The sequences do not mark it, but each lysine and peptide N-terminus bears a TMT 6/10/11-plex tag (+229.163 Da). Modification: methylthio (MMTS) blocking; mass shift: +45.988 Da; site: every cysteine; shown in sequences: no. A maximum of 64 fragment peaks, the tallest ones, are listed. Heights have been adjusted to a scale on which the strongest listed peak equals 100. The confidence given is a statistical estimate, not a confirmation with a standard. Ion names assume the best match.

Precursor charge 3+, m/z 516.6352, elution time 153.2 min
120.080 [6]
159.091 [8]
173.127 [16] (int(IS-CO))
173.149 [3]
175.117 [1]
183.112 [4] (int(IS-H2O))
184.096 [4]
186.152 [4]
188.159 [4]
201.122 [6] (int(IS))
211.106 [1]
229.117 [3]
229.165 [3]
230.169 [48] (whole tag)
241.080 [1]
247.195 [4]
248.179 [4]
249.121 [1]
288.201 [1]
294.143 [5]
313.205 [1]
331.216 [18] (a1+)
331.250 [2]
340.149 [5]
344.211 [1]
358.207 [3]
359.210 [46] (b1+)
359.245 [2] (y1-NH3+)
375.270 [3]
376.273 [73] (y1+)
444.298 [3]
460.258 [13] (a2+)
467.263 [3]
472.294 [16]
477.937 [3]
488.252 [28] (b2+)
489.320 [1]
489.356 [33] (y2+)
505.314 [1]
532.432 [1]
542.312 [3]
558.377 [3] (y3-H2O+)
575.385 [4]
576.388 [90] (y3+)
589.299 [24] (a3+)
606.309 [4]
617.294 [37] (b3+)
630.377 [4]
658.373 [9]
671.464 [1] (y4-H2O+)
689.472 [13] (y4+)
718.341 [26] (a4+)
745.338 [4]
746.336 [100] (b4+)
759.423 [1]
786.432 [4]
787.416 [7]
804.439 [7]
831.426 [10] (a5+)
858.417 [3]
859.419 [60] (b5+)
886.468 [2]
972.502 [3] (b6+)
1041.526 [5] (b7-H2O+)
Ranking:
1. EEEELISLK - 99%
Mods: only the fixed ones | Calculated monoisotopic mass: 1546.8860 Da | Precursor mass error: -1.4 ppm | Bonds covered: 8 of 8 | Precursor neutral mass: 1546.884 Da

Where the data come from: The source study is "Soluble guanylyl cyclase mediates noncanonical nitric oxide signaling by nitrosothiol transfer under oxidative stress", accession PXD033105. The study covers Mus musculus and Rattus norvegicus. Protein cleavage by trypsin. MS instrument: Q Exactive HF.